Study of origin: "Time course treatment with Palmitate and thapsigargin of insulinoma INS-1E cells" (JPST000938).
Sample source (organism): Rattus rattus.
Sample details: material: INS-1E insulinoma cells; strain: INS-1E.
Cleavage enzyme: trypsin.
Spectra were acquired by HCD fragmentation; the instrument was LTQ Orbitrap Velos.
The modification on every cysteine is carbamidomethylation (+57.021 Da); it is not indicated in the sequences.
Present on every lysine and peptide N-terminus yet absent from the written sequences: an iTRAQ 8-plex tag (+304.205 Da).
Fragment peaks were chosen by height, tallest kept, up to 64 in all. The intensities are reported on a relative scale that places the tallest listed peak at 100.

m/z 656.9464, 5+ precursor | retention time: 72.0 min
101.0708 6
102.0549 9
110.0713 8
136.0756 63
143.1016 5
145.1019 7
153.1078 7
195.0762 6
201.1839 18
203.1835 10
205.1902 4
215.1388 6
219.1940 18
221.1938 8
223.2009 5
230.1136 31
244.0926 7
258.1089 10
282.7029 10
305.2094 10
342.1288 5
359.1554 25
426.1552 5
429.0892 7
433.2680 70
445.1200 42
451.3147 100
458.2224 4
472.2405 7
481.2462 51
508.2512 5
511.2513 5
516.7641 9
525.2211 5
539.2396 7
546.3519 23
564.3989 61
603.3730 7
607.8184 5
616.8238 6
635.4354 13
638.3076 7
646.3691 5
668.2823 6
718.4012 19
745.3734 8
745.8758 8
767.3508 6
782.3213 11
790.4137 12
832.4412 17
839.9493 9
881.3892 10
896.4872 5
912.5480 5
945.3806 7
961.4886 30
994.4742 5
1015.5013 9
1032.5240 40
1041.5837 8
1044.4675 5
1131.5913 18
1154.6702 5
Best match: QLGDNEAVTQEIVGCAHLENYALK
Match probability: 99%
Molecular formula: C128[13C]14H230N38[15N]2O46S
Calculated mass: 3279.7019 Da
Error: -1.9 ppm
Intensity explained: 67%
Cleavages seen: 18 of 23
From protein: Vacuolar protein sorting-associated protein VTA1 homolog (Vta1, A6JP73)
Protein positions: 73-96
Measured neutral mass: 3279.696 Da
Order not fixed by the main ion series: T9-E11, G14-A16, N20-Y21
Fragment matches: imm(Q) at 101.0708, imm(E) at 102.0549, imm(H) at 110.0713, imm(Y) at 136.0756, int. TQ at 230.1136, int. NE at 244.0926, int. QE at 258.1089, y2++ at 282.7029, intact tag at 305.2094, int. TQE at 359.1554, int. GCAH at 426.1552, b1 at 433.2680, y1 at 451.3147, int. VTQE at 458.2224, int. TQEI at 472.2405, b2 at 546.3519, y2 at 564.3989, b3 at 603.3730, y3 at 635.4354, y8++ at 646.3691, b4 at 718.4012, y11++ at 790.4137, b5 at 832.4412, y12++ at 839.9493, y13++ at 896.4872, y5 at 912.5480, b6 at 961.4886, b7-NH3 at 1015.5013, b7 at 1032.5240, y6 at 1041.5837, b8 at 1131.5913, y7 at 1154.6702